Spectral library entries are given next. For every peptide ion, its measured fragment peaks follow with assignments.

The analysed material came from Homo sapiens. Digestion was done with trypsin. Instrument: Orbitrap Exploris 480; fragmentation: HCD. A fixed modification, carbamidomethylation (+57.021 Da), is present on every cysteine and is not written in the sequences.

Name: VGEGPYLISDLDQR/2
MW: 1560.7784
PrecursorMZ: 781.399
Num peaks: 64
115.050 3
122.733 2
127.086 4
129.102 4 a2
175.119 7 y1
187.144 4
213.086 3
215.138 3
231.097 3
244.091 8 internal-GEG
285.192 3
288.120 3
303.177 7 y2
327.129 20
345.139 20
390.208 10
395.194 3
412.219 8 a5
413.206 3
422.202 2 b5-H2O
430.227 11
440.212 23 b5
458.224 13
518.266 14
527.242 4
531.283 2 y4
544.280 3
552.788 4 y9-H2O(2+)
584.297 3
586.316 3
594.285 10
609.335 3
611.317 3
612.295 7
622.317 4
629.317 4
646.325 16 y5
673.350 2
681.316 5
698.347 3 b7-H2O
699.332 3
716.339 6
733.357 65 y6
733.525 3
742.370 2
750.893 9
759.896 37
763.369 3
763.881 2
764.368 6
772.384 5 precursor-H2O(2+)
794.405 4
811.426 2 b8-H2O
812.424 2
846.441 30 y7
915.464 3
916.448 4
933.473 100
1061.569 12
1062.558 5
1087.546 25
1104.573 49 y9-H2O
1200.624 5
1217.651 8
Reliability: 0.98

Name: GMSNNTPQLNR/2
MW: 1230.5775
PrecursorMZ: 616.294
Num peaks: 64
110.071 3
113.071 15
120.080 5
127.087 5
129.102 6
136.075 7
147.113 3
161.074 16 a2
175.118 10 y1
185.165 3
189.069 11 b2
202.081 6 internal-SN
216.097 4 internal-NT
221.128 4
227.672 3
229.091 3 internal-NN
272.171 6
276.099 5 b3
289.161 10 y2
290.150 4
296.092 2
314.180 3 y5(2+)
330.724 2
390.207 4
402.242 6 y3
407.952 2
417.170 3 internal-SNNT
487.157 5 b5-NH3
495.735 2
505.239 3
513.253 4 y9-H2O(2+)
513.752 6 y9-NH3(2+)
525.176 2
530.302 4 y4
571.180 4
588.208 6 b6-NH3
590.262 3
590.784 3
591.289 3
599.282 5
605.233 3 b6
607.281 6 precursor-H2O(2+)
610.328 4 y5-NH3
618.262 8
627.355 100 y5
672.317 4
672.818 7
684.389 3
710.394 3 y6-H2O
728.404 24 y6
732.360 3
733.355 5
736.348 3
824.429 2 y7-H2O
825.428 5 y7-NH3
842.440 17 y7
895.422 5
896.426 10
956.474 10
957.493 5
982.371 4
1020.452 4
1026.494 7 y9-NH3
1043.516 17 y9
Reliability: 0.99

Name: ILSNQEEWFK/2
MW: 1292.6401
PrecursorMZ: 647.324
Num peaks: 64
110.071 3
120.080 9 imm F
127.086 9
129.102 5 y1-H2O
136.075 5
147.112 9 y1
159.091 4 imm W
169.096 4
173.091 8
173.128 7
175.119 5
199.180 56 a2
199.202 3
201.086 4
201.123 3
213.087 6
227.174 24 b2
228.134 3
231.097 5
258.160 6
284.138 3
286.154 7
294.180 8 y2
326.171 7
381.192 3
474.239 8
477.760 4
480.261 10 y3
526.286 100
587.323 7
588.221 3
609.295 8 y4
635.279 7
638.322 5 precursor-H2O(2+)
651.266 3
671.381 23
688.370 9
734.344 16
737.376 7
738.346 9 y5
744.332 6
750.341 8
784.406 4
785.392 5
802.415 16
803.404 8
823.468 3
844.399 4
849.374 4 y6-NH3
857.458 4
866.409 8 y6
923.458 5
929.554 8
949.483 16
954.513 20
980.445 12 y7
994.491 4
1006.465 6
1007.461 10
1050.458 7 y8-NH3
1051.563 12
1062.567 5
1067.476 91 y8
1180.560 18 y9
Reliability: 0.99

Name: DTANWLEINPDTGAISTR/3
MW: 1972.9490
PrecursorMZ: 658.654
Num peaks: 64
120.080 6
129.102 5
130.064 3
136.075 4
147.112 6
159.091 12 imm W
183.148 11
189.086 4 a2
199.071 5 b2-H2O
199.180 4
211.143 25
213.087 6
215.139 3
217.080 3 b2
227.174 4
227.669 3
232.110 4
240.134 9
258.146 4
262.139 8
270.108 4 b3-H2O
320.124 3
329.181 3 internal-GAIS
363.198 4 y3
397.222 26
429.211 3 internal-WLE
430.205 4
431.193 4
448.218 100
459.237 13 y9(2+)
476.279 6 y4
495.249 5
512.248 42
530.258 8
547.322 5 y5
561.301 13
571.296 3
588.238 6 b5
604.337 11 y6
626.330 5
637.369 3
637.859 3
640.342 14
650.333 3
672.403 3
684.288 3 b6-NH3
687.355 4
705.387 18 y7
778.395 3 y14-NH3(2+)
802.406 4 y8-H2O
813.338 5 b7-NH3
820.412 6 y8
824.421 7
830.372 4 b7
893.388 3
899.448 5 y9-H2O
917.465 24 y9
989.497 18
992.479 4
1031.521 5 y10
1054.571 4
1058.544 5
1277.692 13
1279.681 4
Reliability: 0.99

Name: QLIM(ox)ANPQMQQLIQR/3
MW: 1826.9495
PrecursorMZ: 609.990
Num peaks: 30
115.086 30
120.080 65
136.076 46
146.745 18
175.119 33 y1
185.165 27
200.266 21
219.148 38
226.118 46 internal-PQ
227.683 38
303.174 24 y2
384.231 23
401.215 22
416.259 42 y3
499.301 21
529.342 31 y4
562.804 35 y9-NH3(2+)
571.305 54 y9(2+)
593.798 31
602.471 25
657.400 60 y5
669.336 29 b6-H2O
687.355 41 b6
701.321 23
703.962 23
785.461 78 y6
822.494 56
916.505 100 y7
1123.471 21
1159.250 22
Reliability: 0.99